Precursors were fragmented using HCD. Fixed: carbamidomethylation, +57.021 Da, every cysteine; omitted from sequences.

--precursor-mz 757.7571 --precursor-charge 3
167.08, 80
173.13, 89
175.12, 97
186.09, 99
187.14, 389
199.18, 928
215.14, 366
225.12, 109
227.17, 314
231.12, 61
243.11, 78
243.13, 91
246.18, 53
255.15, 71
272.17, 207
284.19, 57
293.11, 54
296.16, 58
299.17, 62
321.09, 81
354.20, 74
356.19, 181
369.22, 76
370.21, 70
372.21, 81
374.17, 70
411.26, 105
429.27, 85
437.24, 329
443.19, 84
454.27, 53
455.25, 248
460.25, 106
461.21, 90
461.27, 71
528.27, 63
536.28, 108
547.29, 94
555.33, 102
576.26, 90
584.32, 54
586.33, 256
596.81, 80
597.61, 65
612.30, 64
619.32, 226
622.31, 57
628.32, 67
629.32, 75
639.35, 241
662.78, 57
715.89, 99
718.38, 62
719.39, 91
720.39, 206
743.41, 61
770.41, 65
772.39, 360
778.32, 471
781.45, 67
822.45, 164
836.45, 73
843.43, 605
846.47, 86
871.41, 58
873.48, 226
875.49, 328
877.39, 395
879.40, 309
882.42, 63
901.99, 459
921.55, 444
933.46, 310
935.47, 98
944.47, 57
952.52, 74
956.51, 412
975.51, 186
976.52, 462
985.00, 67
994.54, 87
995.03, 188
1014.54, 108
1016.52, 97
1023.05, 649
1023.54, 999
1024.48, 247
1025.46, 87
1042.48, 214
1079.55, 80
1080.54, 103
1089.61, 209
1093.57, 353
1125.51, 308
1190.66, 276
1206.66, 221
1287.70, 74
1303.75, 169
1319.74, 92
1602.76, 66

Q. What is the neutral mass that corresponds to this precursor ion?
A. The value is 2270.249 Da, the product of (m/z − 1.00728) and 3.

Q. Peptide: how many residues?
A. Residues: 23.

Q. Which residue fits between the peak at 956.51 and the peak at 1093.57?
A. A residue mass of 137.06, that of histidine (H), matches the observed gap of 137.06.

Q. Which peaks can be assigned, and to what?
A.
175.12 y1
199.18 a2
227.17 b2
243.11 GGQ internal
255.15 y2-17
272.17 y2
284.19 b3
299.17 GQL internal
356.19 LGGQ internal
370.21 QLQ internal
547.29 y11^2
586.33 y6
715.89 y14-17^2
772.39 y8
843.43 y9
873.48 y17^2
901.99 y18^2
952.52 b10
956.51 y10
994.54 y20^2
1014.54 y21-17^2
1023.05 y21^2
1023.54 y21^2 isotope
1093.57 y11
1206.66 y12
1319.74 y13

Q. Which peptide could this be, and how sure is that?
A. LLGGQGGQLQLLHLAGEGASVPR (99%)

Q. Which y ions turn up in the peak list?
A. y1, y2, y6, y8, y9, y10, y11, y12, y13, y17, y18, y20 and y21.

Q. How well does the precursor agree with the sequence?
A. Error in ppm: 0.0 (calculated m/z 757.7571).